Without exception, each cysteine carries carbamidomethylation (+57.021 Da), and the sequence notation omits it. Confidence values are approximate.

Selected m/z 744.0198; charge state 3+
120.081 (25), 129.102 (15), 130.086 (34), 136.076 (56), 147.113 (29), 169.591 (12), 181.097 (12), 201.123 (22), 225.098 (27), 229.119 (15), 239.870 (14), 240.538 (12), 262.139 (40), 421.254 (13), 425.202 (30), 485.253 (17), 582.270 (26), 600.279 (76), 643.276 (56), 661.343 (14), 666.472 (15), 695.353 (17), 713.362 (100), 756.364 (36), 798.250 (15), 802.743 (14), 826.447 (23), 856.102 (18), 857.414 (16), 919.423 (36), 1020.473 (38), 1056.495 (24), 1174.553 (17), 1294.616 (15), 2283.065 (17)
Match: HSIFDIIDDGPTYISMYDK
Confidence: near certain
Mods: none; Theoretical neutral mass: 2229.0300 Da; Mass error: +3.4 ppm; Explained intensity: 80%; Backbone bonds with an ion: 13 of 18; From protein: Protein split ends isoform X1 (LOC113492996, A0A7E5VE49); Location: 1617-1635; Neutral mass: 2229.038 Da; Residues whose order the peaks leave open: H1-S2, I3-F4, G10-P11, S15-M16
Assignments: 147.113 y1 | 262.139 y2 | 425.202 y3 | 643.276 y5 | 756.364 y6 | 919.423 y7 | 1020.473 y8 | 1174.553 y10 | 225.098 b2 | 485.253 b4 | 600.279 b5 | 713.362 b6 | 826.447 b7 | 1056.495 b9 | 129.102 y1-H2O | 130.086 y1-NH3 | 582.270 b5-H2O | 695.353 b6-H2O | 201.123 SI internal | 229.119 DI internal | 120.081 immonium F | 136.076 immonium Y

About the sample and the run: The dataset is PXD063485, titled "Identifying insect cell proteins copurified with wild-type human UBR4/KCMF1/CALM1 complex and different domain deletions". Source species: Trichoplusia ni. The sample: strain: High Five cells; material: purified recombinant human UBR4/KCMF1/CALM1 complex with copurified insect proteins; extract: HisTrap affinity and size-exclusion purification. Enzyme used for proteolysis: trypsin. Instrument = Orbitrap Exploris 480; fragmentation = HCD.